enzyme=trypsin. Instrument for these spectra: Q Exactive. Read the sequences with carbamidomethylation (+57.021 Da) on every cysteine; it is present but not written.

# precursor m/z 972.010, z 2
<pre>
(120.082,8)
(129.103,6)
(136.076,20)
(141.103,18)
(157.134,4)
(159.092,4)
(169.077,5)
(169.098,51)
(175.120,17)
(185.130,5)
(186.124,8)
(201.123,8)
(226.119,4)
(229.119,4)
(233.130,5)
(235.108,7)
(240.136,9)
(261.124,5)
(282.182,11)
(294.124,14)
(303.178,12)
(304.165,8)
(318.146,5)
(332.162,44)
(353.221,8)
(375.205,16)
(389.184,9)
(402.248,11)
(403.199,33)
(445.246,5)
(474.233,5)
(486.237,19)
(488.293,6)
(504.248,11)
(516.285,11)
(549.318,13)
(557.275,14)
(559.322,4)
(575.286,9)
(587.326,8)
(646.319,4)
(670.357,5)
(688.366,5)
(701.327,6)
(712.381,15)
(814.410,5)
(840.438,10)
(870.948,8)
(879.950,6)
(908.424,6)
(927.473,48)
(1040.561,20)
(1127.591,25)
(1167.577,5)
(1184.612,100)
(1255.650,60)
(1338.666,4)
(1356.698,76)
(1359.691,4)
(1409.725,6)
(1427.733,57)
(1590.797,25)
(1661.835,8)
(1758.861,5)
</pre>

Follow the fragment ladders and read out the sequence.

Taking the precursor at m/z 972.010 with its charge of 2+, we get a neutral mass of 1942.005 Da.

The y ladder begins at 19.018 (water plus a proton) and is read from the C-terminus:
y1 175.120: +156.102 = R
y2 303.178: +128.058 = Q
y3 402.248: +99.070 = V
y4 549.318: +147.070 = F
y5 712.381: +163.063 = Y
y6 840.438: +128.057 = Q
y7 927.473: +87.035 = S
y8 1040.561: +113.088 = L/I
y9 1127.591: +87.030 = S
y10 1184.612: +57.021 = G
y11 1255.650: +71.038 = A
y12 1356.698: +101.048 = T
y13 1427.733: +71.035 = A
y14 1590.797: +163.064 = Y
y15 1661.835: +71.038 = A
What remains between the final y ion and the whole peptide (MH+)? 281.18 = a gap that this step does not resolve

Stepping through the b ions from the N-terminus, beginning from a proton (1.007):
b2 185.130: +184.123 = a mass that would fit A + L/I
b3 282.182: +97.052 = P
b4 353.221: +71.039 = A
b5 516.285: +163.064 = Y
b6 587.326: +71.041 = A
b7 688.366: +101.040 = T

These steps get as far as <184.123>PAYATAGSLSQYFVQR, leaving the gaps open. I and L are not distinguished.

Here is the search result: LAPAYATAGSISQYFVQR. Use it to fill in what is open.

184.123 Da is LA, whose residues add up to 184.121.
The peptide's calculated mass is 1941.995 Da.

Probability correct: 99%
Fragment annotation:
* 175.120 = y1
* 303.178 = y2
* 402.248 = y3
* 549.318 = y4
* 712.381 = y5
* 840.438 = y6
* 927.473 = y7
* 1040.561 = y8
* 1127.591 = y9
* 1184.612 = y10
* 1255.650 = y11
* 1356.698 = y12
* 1427.733 = y13
* 1590.797 = y14
* 1661.835 = y15
* 879.950 = y16++
* 185.130 = b2
* 282.182 = b3
* 353.221 = b4
* 516.285 = b5
* 587.326 = b6
* 688.366 = b7
* 1167.577 = y10-NH3
* 1409.725 = y13-H2O
* 870.948 = y16-H2O++
* 670.357 = b7-H2O
* 157.134 = a2
* 488.293 = a5
* 141.103 = int. AP-CO
* 169.098 = int. AP
* 201.123 = int. SI
* 235.108 = int. AY
* 240.136 = int. APA
* 332.162 = int. PAY
* 375.205 = int. FVQ
* 403.199 = int. APAY
* 504.248 = int. PAYAT
* 575.286 = int. PAYATA
* 120.082 = imm(F)
* 136.076 = imm(Y)